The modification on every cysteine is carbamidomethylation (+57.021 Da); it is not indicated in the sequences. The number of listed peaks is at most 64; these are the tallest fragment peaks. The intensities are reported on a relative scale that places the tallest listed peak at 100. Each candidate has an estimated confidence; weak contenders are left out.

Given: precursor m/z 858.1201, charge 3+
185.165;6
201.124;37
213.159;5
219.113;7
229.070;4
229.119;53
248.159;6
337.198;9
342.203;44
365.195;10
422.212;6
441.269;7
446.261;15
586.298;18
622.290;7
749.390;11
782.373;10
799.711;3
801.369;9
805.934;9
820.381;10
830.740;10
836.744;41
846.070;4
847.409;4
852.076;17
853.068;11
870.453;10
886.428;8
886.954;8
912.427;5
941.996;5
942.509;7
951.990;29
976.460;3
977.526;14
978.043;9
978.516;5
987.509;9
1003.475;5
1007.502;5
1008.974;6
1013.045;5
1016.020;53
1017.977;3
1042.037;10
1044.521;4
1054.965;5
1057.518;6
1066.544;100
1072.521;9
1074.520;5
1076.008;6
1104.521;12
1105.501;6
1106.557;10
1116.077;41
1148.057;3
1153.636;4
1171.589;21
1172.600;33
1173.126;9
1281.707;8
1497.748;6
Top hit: DLLVTGAYEITDQSGGAGGLRTHLK - high
PTMs: none | Calculated mass: 2571.3293 Da | Share of listed intensity explained: 50% | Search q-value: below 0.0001 | Residues whose order the peaks leave open: D1-L2, T11-D12, S14-K25
Marked peaks:
185.165: internal LV-CO
201.124: a2
213.159: internal LV
229.119: b2
342.203: b3
441.269: b4
749.390: y15++
805.934: y16++
870.453: y17++
951.990: y18++
987.509: y19++
1007.502: y20-NH3++
1016.020: y20++
1066.544: y21++
1116.077: y22++
1153.636: y12
1281.707: y13

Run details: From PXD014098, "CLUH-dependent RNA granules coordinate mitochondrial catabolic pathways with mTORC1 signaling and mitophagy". The sample originates from Mus musculus. The sample: material: primary hepatocytes; genotype: liver-specific Cluh knockout. Enzyme used for proteolysis: trypsin. Measured on Q Exactive (HCD).